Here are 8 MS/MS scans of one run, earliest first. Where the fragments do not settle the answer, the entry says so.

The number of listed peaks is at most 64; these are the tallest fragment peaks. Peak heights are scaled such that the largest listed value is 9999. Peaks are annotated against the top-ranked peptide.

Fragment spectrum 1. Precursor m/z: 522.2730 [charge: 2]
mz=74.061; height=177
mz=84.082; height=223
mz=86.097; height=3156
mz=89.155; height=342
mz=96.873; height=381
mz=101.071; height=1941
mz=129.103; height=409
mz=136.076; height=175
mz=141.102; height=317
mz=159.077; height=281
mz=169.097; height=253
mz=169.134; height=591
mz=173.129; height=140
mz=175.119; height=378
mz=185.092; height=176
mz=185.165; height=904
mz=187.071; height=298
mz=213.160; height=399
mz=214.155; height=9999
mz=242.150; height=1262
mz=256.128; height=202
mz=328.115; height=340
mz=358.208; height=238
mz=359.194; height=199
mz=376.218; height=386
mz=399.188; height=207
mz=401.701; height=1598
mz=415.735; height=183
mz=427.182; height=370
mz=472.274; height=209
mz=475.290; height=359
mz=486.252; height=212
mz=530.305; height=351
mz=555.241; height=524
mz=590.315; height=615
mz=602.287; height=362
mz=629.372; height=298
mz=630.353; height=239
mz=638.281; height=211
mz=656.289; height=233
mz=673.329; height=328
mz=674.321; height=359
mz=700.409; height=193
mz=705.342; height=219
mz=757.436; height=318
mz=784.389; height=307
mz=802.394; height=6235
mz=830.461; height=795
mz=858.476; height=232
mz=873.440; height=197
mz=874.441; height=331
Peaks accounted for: 175.119 (y1), 602.287 (y6), 673.329 (y7), 873.440 (y9), 169.097 (b2), 256.128 (b3), 141.102 (a2), 86.097 (immonium L/I), 874.441 (y9 13C)
Ranking: {"APSLASGPADR as its M+2 isotope": 0.40, "none of these": 0.60}

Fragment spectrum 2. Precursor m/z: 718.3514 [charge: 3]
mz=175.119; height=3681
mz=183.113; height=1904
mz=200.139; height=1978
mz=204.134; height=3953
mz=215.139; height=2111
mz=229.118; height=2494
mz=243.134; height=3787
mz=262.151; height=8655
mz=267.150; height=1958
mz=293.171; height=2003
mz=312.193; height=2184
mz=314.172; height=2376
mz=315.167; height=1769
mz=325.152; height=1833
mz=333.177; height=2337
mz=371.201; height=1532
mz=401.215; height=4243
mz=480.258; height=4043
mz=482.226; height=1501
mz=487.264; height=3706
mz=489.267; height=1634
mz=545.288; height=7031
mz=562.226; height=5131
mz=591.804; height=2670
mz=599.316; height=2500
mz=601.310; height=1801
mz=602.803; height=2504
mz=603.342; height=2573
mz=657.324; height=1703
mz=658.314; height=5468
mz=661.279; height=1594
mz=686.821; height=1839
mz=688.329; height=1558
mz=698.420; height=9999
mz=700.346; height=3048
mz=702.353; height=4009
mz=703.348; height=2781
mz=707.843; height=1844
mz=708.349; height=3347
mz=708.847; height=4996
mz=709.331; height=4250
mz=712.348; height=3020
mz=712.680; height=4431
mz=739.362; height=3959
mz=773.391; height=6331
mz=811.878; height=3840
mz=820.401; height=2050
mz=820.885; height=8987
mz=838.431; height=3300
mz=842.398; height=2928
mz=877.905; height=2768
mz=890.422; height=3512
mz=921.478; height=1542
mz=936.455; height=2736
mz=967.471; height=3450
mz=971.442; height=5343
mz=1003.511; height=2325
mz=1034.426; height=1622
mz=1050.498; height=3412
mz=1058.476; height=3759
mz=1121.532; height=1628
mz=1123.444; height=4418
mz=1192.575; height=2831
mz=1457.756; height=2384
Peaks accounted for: 204.134 (y1), 333.177 (y2), 489.267 (y4), 739.362 (y6), 838.431 (y7), 967.471 (y8), 591.804 (y10(2+)), 371.201 (b3), 599.316 (b5), 842.398 (b7), 971.442 (b8), 1058.476 (b9), 658.314 (b11(2+)), 707.843 (b12(2+)), 315.167 (y2-H2O), 712.348 (prec-H2O(3+)), 712.680 (prec-NH3(3+))
Ranking: {"RVDEVNEESKEVSYGVEK[+57.0215]": 0.70, "none of these": 0.30}

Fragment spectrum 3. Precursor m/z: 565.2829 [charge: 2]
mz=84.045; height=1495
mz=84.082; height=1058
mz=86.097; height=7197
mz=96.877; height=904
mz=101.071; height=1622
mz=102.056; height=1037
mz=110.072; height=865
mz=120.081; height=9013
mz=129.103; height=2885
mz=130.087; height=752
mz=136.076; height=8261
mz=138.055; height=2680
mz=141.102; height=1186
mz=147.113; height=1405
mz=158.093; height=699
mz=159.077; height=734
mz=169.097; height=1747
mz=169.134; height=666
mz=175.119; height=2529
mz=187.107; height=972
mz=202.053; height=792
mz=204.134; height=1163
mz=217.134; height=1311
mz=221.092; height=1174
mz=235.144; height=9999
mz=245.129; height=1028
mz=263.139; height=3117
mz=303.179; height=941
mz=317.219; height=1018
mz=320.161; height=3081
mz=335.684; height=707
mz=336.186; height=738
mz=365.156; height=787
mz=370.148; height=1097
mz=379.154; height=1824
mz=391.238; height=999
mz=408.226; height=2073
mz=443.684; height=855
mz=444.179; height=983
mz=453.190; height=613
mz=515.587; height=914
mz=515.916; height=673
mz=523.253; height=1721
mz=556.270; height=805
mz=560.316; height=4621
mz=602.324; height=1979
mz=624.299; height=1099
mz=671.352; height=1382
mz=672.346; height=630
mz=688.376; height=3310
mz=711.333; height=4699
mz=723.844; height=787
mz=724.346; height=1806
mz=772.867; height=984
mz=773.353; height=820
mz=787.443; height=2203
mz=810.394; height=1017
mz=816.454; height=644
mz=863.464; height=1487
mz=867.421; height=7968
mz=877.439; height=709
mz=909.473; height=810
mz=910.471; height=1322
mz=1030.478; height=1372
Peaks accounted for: 147.113 (y1), 408.226 (y3), 523.253 (y4), 624.299 (y5), 711.333 (y6), 810.394 (y7), 867.421 (y8), 1030.478 (y9), 263.139 (b2), 320.161 (b3), 129.103 (y1-H2O), 130.087 (y1-NH3), 245.129 (b2-H2O), 235.144 (a2), 556.270 (prec-H2O(2+)), 169.097 (internal VS-H2O), 187.107 (internal VS), 221.092 (internal YG), 84.082 (immonium K-NH3), 120.081 (immonium F), 136.076 (immonium Y)
Ranking: {"VYGVSTN[+0.9840]NFK": 0.95}
PTMs: deamidation on N7 | Mass error: +5.4 ppm

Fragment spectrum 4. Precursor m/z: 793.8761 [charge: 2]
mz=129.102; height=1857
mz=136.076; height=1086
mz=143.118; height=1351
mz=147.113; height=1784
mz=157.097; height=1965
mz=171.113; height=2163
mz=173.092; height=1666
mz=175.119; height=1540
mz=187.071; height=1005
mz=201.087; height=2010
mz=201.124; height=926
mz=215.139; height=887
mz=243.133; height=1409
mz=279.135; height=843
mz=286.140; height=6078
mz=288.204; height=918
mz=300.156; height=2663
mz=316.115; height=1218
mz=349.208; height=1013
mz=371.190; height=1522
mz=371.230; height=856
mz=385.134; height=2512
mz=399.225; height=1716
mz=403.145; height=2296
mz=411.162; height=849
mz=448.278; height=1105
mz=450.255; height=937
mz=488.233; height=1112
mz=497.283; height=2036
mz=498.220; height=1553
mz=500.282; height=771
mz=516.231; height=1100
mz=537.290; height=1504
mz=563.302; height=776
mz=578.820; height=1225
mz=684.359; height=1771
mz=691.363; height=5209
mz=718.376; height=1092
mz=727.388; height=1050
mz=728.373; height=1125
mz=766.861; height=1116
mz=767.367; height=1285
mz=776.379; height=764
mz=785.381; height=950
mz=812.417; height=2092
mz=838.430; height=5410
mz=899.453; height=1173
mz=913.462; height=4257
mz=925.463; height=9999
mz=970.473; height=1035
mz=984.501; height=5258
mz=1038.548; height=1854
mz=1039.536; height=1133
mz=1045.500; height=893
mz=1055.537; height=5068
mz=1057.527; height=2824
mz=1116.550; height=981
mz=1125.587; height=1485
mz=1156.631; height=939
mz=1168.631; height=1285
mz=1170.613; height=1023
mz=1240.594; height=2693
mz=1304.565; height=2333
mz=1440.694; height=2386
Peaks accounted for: none
Ranking: none found

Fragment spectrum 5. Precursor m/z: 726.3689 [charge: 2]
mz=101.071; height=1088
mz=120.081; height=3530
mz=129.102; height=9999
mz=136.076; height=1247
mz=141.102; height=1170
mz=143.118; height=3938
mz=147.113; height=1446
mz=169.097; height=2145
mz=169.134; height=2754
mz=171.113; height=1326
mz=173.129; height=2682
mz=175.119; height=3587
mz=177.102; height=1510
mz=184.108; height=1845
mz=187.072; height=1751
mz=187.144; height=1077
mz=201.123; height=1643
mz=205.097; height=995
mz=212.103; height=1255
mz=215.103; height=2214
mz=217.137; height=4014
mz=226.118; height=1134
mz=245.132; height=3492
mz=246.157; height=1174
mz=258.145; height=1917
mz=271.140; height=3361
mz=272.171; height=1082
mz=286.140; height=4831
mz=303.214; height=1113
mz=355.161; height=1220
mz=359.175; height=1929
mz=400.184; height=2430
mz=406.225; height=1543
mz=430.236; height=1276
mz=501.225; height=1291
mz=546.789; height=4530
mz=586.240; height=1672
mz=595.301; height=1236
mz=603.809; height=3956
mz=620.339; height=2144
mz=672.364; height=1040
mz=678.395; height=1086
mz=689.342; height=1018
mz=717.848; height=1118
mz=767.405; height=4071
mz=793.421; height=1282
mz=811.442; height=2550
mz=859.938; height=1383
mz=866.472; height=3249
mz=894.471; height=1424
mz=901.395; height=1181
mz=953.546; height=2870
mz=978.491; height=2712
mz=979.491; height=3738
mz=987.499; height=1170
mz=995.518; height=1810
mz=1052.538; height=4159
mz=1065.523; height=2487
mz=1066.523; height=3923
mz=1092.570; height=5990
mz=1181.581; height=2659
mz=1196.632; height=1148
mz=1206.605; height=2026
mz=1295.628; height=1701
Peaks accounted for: 175.119 (y1), 303.214 (y2), 678.395 (y5), 793.421 (y6), 894.471 (y7), 995.518 (y8), 1092.570 (y9), 546.789 (y9(2+)), 1206.605 (y10), 603.809 (y10(2+)), 245.132 (b2), 359.175 (b3), 978.491 (y8-NH3), 595.301 (y10-NH3(2+)), 217.137 (a2), 120.081 (immonium F), 979.491 (y8-NH3 13C)
Ranking: {"LMNPTTDVFEKR as its M+1 isotope": 0.90}
PTMs: none

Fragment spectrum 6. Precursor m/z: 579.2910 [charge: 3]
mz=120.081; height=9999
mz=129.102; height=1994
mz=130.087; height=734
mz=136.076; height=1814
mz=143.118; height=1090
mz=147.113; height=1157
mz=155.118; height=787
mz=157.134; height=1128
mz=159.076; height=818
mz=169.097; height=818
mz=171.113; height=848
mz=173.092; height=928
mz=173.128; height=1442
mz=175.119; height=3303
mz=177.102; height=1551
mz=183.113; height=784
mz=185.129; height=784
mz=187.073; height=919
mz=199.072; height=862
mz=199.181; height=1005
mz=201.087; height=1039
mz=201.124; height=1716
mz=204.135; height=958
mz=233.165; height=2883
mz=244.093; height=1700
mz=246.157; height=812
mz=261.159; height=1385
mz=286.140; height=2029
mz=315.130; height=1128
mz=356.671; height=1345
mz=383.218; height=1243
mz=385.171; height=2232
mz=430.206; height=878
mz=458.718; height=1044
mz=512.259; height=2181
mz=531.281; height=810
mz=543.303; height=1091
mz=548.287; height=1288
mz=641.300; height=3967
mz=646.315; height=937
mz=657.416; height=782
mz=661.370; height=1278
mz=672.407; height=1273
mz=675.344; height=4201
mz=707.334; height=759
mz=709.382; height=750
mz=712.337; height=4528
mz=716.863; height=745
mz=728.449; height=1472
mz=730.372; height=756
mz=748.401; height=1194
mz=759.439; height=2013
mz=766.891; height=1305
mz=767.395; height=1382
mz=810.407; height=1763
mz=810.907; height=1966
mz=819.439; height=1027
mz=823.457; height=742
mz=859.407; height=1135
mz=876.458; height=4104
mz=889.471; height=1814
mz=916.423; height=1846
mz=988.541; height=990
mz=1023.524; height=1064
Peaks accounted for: 175.119 (y1), 246.157 (y2), 383.218 (y3), 512.259 (y4), 641.300 (y5), 712.337 (y6), 356.671 (y6(2+)), 859.407 (y7), 430.206 (y7(2+)), 916.423 (y8), 458.718 (y8(2+)), 548.287 (b4), 661.370 (b5), 748.401 (b6), 819.439 (b7), 876.458 (b8), 1023.524 (b9), 159.076 (internal SA), 173.092 (internal AE-CO), 173.128 (internal LS-CO), 183.113 (internal LS-H2O), 201.087 (internal AE), 201.124 (internal LS), 120.081 (immonium F), 136.076 (immonium Y)
Ranking: {"YRDLLSAGFAEEHAR as its M+1 isotope": 0.99}
PTMs: none

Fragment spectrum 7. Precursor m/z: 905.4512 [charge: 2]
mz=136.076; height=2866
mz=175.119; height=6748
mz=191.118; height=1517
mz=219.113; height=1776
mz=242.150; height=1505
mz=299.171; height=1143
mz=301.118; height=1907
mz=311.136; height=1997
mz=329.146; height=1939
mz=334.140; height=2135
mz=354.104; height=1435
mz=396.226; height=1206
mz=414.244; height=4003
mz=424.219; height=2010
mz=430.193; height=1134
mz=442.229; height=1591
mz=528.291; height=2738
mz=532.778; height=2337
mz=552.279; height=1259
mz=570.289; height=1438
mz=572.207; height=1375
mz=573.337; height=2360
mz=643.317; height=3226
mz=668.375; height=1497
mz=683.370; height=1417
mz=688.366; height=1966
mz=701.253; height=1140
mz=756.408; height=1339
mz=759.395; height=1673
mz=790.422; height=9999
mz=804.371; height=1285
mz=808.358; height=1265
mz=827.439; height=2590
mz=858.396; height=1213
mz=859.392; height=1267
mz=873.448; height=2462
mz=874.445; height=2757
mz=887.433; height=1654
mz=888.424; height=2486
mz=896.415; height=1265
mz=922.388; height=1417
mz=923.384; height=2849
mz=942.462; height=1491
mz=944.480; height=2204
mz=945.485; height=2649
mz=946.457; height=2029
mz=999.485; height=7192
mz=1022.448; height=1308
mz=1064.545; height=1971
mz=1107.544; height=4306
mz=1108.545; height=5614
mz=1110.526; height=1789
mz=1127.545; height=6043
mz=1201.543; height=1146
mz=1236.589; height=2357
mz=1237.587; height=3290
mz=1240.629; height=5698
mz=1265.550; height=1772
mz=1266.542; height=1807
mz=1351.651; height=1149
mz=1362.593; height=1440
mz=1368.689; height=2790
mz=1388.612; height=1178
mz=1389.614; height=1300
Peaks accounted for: 175.119 (y1), 414.244 (y4), 528.291 (y5), 643.317 (y6), 756.408 (y7), 827.439 (y8), 942.462 (y9), 999.485 (y10), 1127.545 (y11), 1240.629 (y12), 1368.689 (y13), 329.146 (b4), 442.229 (b5), 570.289 (b6), 683.370 (b7), 1110.526 (y11-NH3), 1351.651 (y13-NH3), 311.136 (b4-H2O), 424.219 (b5-H2O), 552.279 (b6-H2O), 242.150 (internal AGL), 299.171 (internal GLQ)
Ranking: {"EAAGLQLQGDAIDNPAAR": 0.90}
PTMs: none | Mass error: -7.6 ppm

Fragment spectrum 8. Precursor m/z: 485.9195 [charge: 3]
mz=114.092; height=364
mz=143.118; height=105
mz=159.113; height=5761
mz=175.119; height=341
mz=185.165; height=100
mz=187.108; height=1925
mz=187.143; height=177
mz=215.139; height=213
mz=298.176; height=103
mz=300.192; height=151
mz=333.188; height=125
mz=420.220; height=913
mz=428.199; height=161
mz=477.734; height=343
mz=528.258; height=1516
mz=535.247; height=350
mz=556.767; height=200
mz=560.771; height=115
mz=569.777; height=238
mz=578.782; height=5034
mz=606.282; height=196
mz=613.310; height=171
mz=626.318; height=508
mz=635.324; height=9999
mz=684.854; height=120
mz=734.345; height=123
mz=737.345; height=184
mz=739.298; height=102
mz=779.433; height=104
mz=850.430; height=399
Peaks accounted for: none
Ranking: not identified

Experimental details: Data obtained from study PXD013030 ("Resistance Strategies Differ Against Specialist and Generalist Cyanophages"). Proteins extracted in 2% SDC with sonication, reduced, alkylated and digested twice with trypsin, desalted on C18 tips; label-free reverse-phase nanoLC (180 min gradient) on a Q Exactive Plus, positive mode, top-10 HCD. Recorded for this sample: organism: Synechococcus; treatment: cyanophage infection. Protease used: trypsin. Fragmentation type: HCD.